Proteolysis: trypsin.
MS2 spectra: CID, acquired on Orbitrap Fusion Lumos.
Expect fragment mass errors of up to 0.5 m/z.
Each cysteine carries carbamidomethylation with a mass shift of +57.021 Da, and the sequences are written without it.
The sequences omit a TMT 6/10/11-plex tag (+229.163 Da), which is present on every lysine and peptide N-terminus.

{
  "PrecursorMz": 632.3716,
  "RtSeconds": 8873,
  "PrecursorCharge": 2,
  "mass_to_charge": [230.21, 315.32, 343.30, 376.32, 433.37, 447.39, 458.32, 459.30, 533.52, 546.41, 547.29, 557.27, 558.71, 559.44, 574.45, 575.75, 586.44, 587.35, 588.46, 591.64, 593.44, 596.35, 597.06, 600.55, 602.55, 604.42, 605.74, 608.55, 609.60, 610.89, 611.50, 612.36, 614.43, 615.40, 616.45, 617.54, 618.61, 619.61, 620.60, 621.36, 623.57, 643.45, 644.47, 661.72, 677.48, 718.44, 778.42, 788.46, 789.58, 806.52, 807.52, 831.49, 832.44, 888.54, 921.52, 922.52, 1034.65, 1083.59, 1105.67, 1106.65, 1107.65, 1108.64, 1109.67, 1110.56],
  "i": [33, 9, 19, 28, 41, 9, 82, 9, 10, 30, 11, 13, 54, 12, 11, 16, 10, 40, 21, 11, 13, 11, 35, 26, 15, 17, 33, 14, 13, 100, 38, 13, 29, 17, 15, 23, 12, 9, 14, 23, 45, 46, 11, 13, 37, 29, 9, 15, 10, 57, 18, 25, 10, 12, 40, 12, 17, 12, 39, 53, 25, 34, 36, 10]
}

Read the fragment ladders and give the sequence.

Given a precursor m/z of 632.3716 and a charge of 2+, the neutral mass equals 1262.729 Da.

y series, C-terminal residue first, counted from water plus a proton (19.018):
y1 376.32: +357.30 = K(+229.16)
y2 433.37: +57.05 = G
y3 546.41: +113.04 = L/I
y4 677.48: +131.07 = M
y5 806.52: +129.04 = E
y6 921.52: +115.00 = D
Taking the last y ion from MH+ leaves 342.22 = L/I with the terminal +229.16

The b ladder begins at 1.007 (a proton) and is read from the N-terminus:
b1 343.30: +342.29 = L/I with the terminal +229.16
b2 458.32: +115.02 = D
b3 587.35: +129.03 = E
b4 718.44: +131.09 = M
b5 831.49: +113.05 = L/I
b6 888.54: +57.05 = G
What remains between the final b ion and the whole peptide (MH+, less water)? 357.19 = K(+229.16)

The peptide assignment is LDEMLGK, for which the calculated mass is 1262.731 Da. These steps cannot tell L from I.

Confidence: 0.99
Interpreted peaks: 458.32 -> b_2, 806.52 -> y_5, 623.57 -> prec-H2O^2, 433.37 -> y_2, 921.52 -> y_6, 587.35 -> b_3, 677.48 -> y_4, 546.41 -> y_3, 718.44 -> b_4, 376.32 -> y_1, 831.49 -> b_5, 343.30 -> b_1, 807.52 -> y_5 iso1, 788.46 -> y_5-H2O, 559.44 -> a_3, 922.52 -> y_6 iso1, 888.54 -> b_6, 547.29 -> y_3 iso1, 789.58 -> y_5-H2O iso1, 832.44 -> b_5 iso1, 315.32 -> a_1, 459.30 -> b_2 iso1